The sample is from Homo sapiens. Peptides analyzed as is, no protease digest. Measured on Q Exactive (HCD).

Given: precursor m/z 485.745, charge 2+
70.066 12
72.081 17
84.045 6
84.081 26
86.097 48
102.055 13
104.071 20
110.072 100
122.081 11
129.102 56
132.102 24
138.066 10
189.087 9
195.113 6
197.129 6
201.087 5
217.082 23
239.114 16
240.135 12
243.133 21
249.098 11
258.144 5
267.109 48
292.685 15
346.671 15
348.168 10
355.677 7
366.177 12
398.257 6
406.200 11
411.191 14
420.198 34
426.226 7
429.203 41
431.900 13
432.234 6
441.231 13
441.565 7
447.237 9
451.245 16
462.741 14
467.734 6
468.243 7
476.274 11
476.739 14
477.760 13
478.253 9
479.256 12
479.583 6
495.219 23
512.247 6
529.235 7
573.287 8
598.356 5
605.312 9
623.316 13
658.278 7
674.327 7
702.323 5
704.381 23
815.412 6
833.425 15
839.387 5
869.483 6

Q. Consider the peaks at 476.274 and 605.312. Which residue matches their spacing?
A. The gap equals 129.038 and corresponds to glutamate (E), which has a residue mass of 129.043.

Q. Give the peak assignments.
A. 72.081 = imm V, 84.045 = imm E-H2O, 84.081 = imm K-NH3, 86.097 = imm L/I, 102.055 = imm E, 110.072 = imm H, 132.102 = y1, 189.087 = int. SE-CO, 217.082 = int. SE, 239.114 = a2, 240.135 = int. EK-H2O, 243.133 = y2-H2O, 249.098 = b2-H2O, 258.144 = int. EK, 267.109 = b2, 346.671 = b6-H2O^2, 348.168 = b3-H2O, 355.677 = b6^2, 366.177 = b3, 411.191 = b7-H2O^2, 420.198 = b7^2, 476.274 = y4, 476.739 = parent-H2O^2, 495.219 = b4, 605.312 = y5, 623.316 = b5, 704.381 = y6, 815.412 = y7-H2O, 833.425 = y7, 839.387 = b7

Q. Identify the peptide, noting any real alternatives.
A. HEVEKSEI
P(correct): 99%